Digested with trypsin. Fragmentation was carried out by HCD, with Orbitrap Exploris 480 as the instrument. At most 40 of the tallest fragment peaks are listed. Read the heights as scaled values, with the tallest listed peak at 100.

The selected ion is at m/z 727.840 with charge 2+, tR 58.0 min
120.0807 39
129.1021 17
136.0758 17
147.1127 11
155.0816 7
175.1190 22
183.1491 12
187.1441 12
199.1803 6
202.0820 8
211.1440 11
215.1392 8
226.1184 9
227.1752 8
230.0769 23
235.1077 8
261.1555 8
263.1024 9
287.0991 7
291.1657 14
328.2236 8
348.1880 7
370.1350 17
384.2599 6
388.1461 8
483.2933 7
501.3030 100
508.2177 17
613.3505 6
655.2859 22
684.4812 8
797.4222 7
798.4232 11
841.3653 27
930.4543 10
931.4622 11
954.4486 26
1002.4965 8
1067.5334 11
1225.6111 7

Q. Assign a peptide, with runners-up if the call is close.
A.
#1 NDGTILWFC(cam)SNK | high, 99%

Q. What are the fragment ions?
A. y1 = 147.1127, y2 = 261.1555, y3 = 348.1880, y4 = 508.2177, y5 = 655.2859, y6 = 841.3653, y7 = 954.4486, y8 = 1067.5334, y10 = 1225.6111, b2 = 230.0769, b3 = 287.0991, b4 = 388.1461, y1-H2O = 129.1021, b4-H2O = 370.1350, a2 = 202.0820, int TI-CO = 187.1441, int IL-CO = 199.1803, int TI = 215.1392, int IL = 227.1752, int TIL = 328.2236, Imm-F = 120.0807

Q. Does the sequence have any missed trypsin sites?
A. No missed sites.

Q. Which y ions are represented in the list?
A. y1, y2, y3, y4, y5, y6, y7, y8 and y10.